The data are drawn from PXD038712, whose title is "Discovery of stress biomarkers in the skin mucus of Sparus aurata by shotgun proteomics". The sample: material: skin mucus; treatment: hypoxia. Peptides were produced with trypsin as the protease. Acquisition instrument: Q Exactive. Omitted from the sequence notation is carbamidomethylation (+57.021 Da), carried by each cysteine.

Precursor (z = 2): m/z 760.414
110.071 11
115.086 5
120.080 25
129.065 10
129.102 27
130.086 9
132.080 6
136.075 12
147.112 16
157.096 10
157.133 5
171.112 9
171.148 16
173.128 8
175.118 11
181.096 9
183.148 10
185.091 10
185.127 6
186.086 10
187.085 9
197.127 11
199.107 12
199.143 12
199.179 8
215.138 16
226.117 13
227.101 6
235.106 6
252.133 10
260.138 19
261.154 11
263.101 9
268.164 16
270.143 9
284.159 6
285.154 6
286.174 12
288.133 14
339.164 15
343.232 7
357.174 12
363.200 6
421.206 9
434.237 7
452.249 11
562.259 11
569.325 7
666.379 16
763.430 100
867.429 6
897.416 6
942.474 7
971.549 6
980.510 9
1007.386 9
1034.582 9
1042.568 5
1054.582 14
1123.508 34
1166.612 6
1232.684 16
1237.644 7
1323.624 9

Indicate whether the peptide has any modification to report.
No, there is none to report.

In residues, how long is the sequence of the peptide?
The peptide has 14 residues.

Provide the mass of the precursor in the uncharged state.
With 1.00728 as the proton mass, (m/z − 1.00728) × 2 = 1518.813 Da.

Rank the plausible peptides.
TWPTASIPPPEPVK
Estimated confidence: almost certain
Also possible: none found

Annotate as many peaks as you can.
ion	m/z
y1-H2O	129.102
y1-NH3	130.086
y1	147.112
internal PTA-H2O	252.133
a2	260.138
internal PTA	270.143
b2	288.133
y3	343.232
internal PTAS	357.174
internal PPPE	421.206
y5	569.325
y6	666.379
y7	763.430
y10	1034.582
y12	1232.684

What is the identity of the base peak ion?
That's y7 at m/z 763.430, in other words the last 7 residues (PPPEPVK), charge 1+.

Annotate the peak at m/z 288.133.
At m/z 288.133 the ion is b2, which denotes the first 2 residues (TW), charge 1+.

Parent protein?
Multifunctional protein CAD (CAD, A0A671UB43), residues 1814 to 1827.

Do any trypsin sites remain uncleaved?
Missed sites: 0.